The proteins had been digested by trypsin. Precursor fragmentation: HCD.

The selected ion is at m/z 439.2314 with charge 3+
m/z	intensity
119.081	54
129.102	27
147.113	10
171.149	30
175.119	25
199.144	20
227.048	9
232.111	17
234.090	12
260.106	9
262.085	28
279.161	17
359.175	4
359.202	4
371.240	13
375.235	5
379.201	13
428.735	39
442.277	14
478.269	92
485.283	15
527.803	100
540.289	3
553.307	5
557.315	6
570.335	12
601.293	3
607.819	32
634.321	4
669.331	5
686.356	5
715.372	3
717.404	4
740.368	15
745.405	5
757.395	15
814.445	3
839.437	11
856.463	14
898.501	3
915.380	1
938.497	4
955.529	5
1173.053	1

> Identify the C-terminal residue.
Arginine (R).

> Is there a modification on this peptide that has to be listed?
Yes, specifically carbamidomethylation on C2.

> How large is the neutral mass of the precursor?
1314.672 Da, the result of (m/z minus 1.00728) times 3.

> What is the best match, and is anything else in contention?
TC[+57.0215]VVVAEERPR, almost certain

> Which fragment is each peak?
171.149 int. VV-CO, 175.119 y1+, 199.144 int. VV, 232.111 int. C[+57.0215]V-CO, 234.090 a2+, 260.106 int. C[+57.0215]V, 262.085 b2+, 279.161 y4++, 359.175 int. C[+57.0215]VV, 379.201 y6++, 428.735 y7++, 478.269 y8++, 527.803 y9++, 540.289 y4-NH3+, 557.315 y4+, 607.819 y10++, 669.331 y5-NH3+, 686.356 y5+, 740.368 y6-NH3+, 757.395 y6+, 839.437 y7-NH3+, 856.463 y7+, 938.497 y8-NH3+, 955.529 y8+

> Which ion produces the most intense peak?
Identity of m/z 527.803: y9++ - the last 9 residues (VVVAEERPR), charge 2+.

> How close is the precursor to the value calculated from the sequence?
The error is +0.7 ppm relative to the theoretical m/z of 439.2311.

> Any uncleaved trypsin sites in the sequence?
No site was missed.